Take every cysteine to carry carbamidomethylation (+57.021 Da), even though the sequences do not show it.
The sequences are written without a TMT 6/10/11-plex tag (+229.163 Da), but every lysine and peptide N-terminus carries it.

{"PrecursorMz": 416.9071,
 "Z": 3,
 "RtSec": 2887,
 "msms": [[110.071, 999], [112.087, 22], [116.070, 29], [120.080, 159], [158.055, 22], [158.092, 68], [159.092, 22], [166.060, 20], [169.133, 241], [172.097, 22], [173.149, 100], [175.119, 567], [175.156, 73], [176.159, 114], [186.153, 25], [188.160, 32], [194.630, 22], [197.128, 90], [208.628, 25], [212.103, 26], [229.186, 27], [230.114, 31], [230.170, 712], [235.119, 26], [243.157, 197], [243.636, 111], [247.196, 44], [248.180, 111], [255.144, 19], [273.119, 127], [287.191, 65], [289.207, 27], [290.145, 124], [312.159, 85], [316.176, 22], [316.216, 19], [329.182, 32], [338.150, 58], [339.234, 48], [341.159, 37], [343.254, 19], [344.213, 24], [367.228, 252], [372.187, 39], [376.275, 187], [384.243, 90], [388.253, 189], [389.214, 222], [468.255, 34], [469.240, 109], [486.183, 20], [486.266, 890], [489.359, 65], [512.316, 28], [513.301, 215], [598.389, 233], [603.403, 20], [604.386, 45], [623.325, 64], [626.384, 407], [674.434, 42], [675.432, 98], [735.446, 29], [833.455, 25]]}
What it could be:
1) WPLHPVDR (99%)
Monoisotopic mass: 1247.6978 Da; Intensity explained: 70%; Cleavages seen: 7 of 7; Source protein: Ribosomal RNA-processing protein 8 (Rrp8, Q9DB85); Taxon: Mus musculus; Observed mass: 1247.699 Da; Residues whose order the peaks leave open: none
Fragment assignments: H immonium (110.071) | R-NH3 immonium (112.087) | y1-NH3 (158.092) | W immonium (159.092) | internal PV-CO (169.133) | y1 (175.119) | internal PV (197.128) | tag ion (230.170) | internal HP (235.119) | y4++ (243.636) | y2-NH3 (273.119) | y2 (290.145) | y3-NH3 (372.187) | a1 (388.253) | y3 (389.214) | y4-H2O (468.255) | y4-NH3 (469.240) | y4 (486.266) | b2 (513.301) | a3 (598.389) | y5 (623.325) | b3 (626.384) | y7 (833.455)

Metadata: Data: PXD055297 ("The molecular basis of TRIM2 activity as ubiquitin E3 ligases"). Species listed for the study: Homo sapiens and Mus musculus. Sample conditions: method: TMT isobaric labelling, high pH reversed-phase fractionation, nanoLC-MS/MS DDA; fraction: fraction 3. Digestion of the proteins employed trypsin. Fragment ions were generated by HCD.